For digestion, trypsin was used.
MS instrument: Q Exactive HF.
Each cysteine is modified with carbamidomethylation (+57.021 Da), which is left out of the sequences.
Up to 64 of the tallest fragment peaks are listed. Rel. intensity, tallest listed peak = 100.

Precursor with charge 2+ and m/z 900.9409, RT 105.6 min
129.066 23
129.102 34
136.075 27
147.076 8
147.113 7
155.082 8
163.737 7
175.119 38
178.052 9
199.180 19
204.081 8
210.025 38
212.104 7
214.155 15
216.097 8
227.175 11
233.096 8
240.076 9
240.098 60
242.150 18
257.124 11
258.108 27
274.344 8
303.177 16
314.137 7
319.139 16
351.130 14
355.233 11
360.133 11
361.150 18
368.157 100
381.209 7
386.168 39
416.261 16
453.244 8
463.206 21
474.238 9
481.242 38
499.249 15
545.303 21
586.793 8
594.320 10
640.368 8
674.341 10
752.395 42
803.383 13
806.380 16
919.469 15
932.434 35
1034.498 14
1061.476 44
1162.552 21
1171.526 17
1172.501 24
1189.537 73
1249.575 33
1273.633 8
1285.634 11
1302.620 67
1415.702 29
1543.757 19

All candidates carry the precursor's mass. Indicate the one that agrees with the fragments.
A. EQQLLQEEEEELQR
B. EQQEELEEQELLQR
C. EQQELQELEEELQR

A, that is, EQQLLQEEEEELQR. b and y ions matched: 15 for A, 7 for B and 10 for C.

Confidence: high
Annotation:
175.119 y1
303.177 y2
416.261 y3
545.303 y4
674.341 y5
803.383 y6
932.434 y7
1061.476 y8
1189.537 y9
1302.620 y10
1415.702 y11
1543.757 y12
258.108 b2
386.168 b3
499.249 b4
1171.526 y9-18
1172.501 y9-17
240.098 b2-18
368.157 b3-18
481.242 b4-18
594.320 b5-18
199.180 LL-28 internal
214.155 QL-28 internal
227.175 LL internal
242.150 QL internal
257.124 QQ internal
355.233 QLL internal
Apparently also in the isolation window: MTNGFSGADLTEICQR, 2+, precursor 900.41. Ions: b2 233.096, y3 463.206, y6 806.380, y7 919.469, y8 1034.498, y10 1162.552, y11 1249.575